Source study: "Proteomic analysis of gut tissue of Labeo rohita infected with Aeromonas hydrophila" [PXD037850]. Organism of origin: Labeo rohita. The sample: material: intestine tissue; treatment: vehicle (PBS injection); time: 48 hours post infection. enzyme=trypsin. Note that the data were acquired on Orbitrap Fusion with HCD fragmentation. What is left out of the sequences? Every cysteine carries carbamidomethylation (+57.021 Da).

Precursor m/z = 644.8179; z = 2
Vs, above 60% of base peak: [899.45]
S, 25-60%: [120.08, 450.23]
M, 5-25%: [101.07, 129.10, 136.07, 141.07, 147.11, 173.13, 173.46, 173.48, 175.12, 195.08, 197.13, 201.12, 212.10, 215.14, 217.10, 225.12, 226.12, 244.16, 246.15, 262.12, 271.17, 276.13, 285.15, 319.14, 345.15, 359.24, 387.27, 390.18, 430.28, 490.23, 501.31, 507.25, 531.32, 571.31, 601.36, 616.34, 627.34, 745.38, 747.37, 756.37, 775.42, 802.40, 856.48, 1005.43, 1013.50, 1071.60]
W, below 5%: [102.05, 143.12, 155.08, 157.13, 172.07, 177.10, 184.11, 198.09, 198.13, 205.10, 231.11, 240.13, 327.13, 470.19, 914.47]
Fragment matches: 175.12 y1 | 359.24 y3 | 430.28 y4 | 501.31 y5 | 616.34 y6 | 745.38 y7 | 802.40 y8 | 899.45 y9 | 450.23 y9(2+) | 1013.50 y10 | 507.25 y10(2+) | 276.13 b3 | 390.18 b4 | 271.17 y2-17 | 101.07 a2 | 155.08 internal PG | 177.10 internal GF-28 | 184.11 internal NP-28 | 205.10 internal GF | 212.10 internal NP | 262.12 internal FN | 319.14 internal GFN | 102.05 imm. E | 120.08 imm. F
Best candidate: AGFNPGEDAAALR (99%)
Formula: C55H85N17O19; Theoretical neutral mass: 1287.6208 Da; Precursor mass error: +0.4 ppm; Intensity explained: 54%; Bonds covered: 9 of 12; Stretches of unproven order: A1-F3, A11-L12